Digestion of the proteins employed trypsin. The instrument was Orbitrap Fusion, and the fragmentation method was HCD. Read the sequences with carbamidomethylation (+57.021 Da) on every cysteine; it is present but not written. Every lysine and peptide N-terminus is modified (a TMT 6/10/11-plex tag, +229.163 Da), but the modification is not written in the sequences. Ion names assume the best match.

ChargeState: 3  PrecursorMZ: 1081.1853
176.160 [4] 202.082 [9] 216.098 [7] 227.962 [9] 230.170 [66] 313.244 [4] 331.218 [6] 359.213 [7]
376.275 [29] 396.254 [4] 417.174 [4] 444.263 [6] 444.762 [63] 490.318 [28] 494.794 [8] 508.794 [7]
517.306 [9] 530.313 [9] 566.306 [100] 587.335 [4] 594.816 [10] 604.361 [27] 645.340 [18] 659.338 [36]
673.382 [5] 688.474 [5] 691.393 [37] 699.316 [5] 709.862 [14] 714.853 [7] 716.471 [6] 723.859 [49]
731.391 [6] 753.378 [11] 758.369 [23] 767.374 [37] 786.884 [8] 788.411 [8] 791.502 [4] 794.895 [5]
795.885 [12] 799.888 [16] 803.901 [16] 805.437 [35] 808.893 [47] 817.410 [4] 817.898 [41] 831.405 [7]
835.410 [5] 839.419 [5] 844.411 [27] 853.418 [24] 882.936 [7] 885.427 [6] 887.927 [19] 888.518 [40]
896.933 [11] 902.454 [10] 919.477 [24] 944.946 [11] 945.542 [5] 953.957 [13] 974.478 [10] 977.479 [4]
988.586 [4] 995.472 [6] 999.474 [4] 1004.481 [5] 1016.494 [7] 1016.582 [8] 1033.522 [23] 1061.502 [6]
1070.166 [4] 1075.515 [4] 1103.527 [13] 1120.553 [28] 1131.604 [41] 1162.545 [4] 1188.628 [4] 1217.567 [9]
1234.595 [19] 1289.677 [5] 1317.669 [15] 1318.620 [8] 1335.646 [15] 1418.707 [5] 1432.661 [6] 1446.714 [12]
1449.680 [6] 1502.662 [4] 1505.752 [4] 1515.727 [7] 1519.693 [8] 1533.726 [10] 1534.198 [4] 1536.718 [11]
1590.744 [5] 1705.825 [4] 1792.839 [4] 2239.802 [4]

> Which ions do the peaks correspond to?
ion	m/z
y1	376.275
y2	490.318
y3	604.361
y4	691.393
y5	805.437
y6	919.477
y7	1033.522
y8	1120.553
y9	1234.595
y10	1335.646
y11	1449.680
y12	1536.718
b1	359.213
b2	716.471
b4	888.518
b4^2	444.762
b5	945.542
b6	1016.582
b6^2	508.794
b7	1131.604
b7^2	566.306
b8	1188.628
b8^2	594.816
b9	1317.669
b9^2	659.338
b10	1446.714
b10^2	723.859
b11^2	767.374
b12^2	817.898
b13	1705.825
b13^2	853.418
b14^2	896.933
b15^2	953.957
b16^2	1004.481
b17^2	1061.502
y3-17	587.335
y4-18	673.382
y5-17	788.411
y6-17	902.454
y7-17	1016.494
y8-17	1103.527
y9-17	1217.567
y10-17	1318.620
y11-17	1432.661
y12-17	1519.693
y13-17	1590.744
b10-18^2	714.853
b11-18	1515.727
b11-18^2	758.369
b12-18^2	808.893
b13-18^2	844.411
b14-18^2	887.927
b15-18^2	944.946
b16-18^2	995.472
a1	331.218
a2	688.474
a6	988.586
a9	1289.677
a10	1418.707
precursor-17^3	1075.515
int(SN)	202.082
int(NT)	216.098
int(SNTN)	417.174
int(KGD)	530.313
intact tag	230.170

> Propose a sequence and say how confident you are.
EKGDGADGEESTASNTNSNNNSNNK
Confidence: 0.99

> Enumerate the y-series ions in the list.
y1, y2, y3, y4, y5, y6, y7, y8, y9, y10, y11 and y12.

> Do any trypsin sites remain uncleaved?
1 skipped, after K2.

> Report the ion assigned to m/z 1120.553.
The annotation at m/z 1120.553 is y8, which stands for the last 8 residues (SNNNSNNK), charge 1+.

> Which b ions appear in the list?
b1, b2, b4, b5, b6, b7, b8, b9, b10, b11, b12, b13, b14, b15, b16 and b17.